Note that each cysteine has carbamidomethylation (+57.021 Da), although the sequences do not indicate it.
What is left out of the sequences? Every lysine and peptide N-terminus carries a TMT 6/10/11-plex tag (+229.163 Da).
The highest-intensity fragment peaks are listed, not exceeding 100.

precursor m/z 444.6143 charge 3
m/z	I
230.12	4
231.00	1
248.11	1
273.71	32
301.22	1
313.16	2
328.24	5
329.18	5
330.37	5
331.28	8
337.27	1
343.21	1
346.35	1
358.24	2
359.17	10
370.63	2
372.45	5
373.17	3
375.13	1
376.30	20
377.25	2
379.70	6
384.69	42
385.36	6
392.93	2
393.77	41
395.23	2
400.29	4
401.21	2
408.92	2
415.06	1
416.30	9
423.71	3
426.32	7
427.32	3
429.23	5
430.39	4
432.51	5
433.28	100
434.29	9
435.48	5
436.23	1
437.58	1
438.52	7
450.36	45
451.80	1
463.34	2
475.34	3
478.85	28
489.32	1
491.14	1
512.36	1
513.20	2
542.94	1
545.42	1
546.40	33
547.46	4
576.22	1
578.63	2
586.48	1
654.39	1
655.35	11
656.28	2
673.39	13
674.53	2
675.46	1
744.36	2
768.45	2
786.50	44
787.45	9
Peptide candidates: {"VESQLIGK": "35%"}
Interpreted peaks: 376.30 y1 | 433.28 y2 | 546.40 y3 | 273.71 y3^2+ | 330.37 y4^2+ | 329.18 b1 | 673.39 b4 | 786.50 b5 | 393.77 b5^2+ | 450.36 b6^2+ | 478.85 b7^2+ | 358.24 y1-H2O | 359.17 y1-NH3 | 416.30 y2-NH3 | 655.35 b4-H2O | 328.24 b4-H2O^2+ | 384.69 b5-H2O^2+ | 377.25 y1 13C | 434.29 y2 13C | 547.46 y3 13C | 656.28 b4-H2O 13C | 674.53 b4 13C

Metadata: Sample: Homo sapiens. Conditions of this sample: fraction: 18. Digest: trypsin. Spectra were recorded on Orbitrap Fusion Lumos using CID fragmentation. Expect fragment mass errors of up to 0.5 m/z.